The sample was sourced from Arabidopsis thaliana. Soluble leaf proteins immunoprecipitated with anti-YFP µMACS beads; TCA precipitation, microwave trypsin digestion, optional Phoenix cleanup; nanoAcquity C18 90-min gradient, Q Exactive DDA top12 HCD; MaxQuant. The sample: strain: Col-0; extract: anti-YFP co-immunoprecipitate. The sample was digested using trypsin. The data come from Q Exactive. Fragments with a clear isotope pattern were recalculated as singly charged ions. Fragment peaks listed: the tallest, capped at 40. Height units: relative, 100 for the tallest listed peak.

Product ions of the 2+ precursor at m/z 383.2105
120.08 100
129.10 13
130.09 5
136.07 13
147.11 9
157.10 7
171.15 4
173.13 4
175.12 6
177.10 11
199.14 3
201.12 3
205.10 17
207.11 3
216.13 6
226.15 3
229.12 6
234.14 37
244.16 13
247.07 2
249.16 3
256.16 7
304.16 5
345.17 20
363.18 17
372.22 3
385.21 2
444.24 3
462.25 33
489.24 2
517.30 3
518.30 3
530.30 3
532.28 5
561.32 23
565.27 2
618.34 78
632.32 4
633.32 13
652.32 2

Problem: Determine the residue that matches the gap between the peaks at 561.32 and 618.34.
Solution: Between the peaks lies a gap of 57.02, matching glycine (G), for which the residue mass is 57.02.

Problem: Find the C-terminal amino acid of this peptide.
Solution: Lysine (K).

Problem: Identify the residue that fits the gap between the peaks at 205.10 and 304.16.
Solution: The gap equals 99.06 and corresponds to valine (V), which has a residue mass of 99.07.

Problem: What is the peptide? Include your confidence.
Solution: FGVVESK - near certain

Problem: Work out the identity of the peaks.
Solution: y1 at 147.11 | y2 at 234.14 | y3 at 363.18 | y4 at 462.25 | y5 at 561.32 | y6 at 618.34 | b2 at 205.10 | b3 at 304.16 | y1-H2O at 129.10 | y1-NH3 at 130.09 | y2-H2O at 216.13 | y3-H2O at 345.17 | y4-H2O at 444.24 | a2 at 177.10 | internal-GV at 157.10 | internal-VV-CO at 171.15 | internal-VV at 199.14 | internal-VE-CO at 201.12 | internal-VE at 229.12 | internal-GVV at 256.16 | internal-GVVE at 385.21 | imm(F) at 120.08